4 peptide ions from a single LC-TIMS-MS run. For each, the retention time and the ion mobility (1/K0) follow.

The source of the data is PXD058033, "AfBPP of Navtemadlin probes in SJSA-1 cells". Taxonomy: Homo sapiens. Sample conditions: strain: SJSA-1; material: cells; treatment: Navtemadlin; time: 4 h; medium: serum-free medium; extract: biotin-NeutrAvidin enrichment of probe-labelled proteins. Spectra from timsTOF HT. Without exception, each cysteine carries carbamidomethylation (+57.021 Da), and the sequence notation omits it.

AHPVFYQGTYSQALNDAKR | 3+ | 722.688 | 9.6 min | 1.035
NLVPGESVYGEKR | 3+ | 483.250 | 7.8 min | 0.860
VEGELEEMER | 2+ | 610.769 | 7.9 min | 0.954
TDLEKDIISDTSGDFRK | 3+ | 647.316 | 12.1 min | 0.921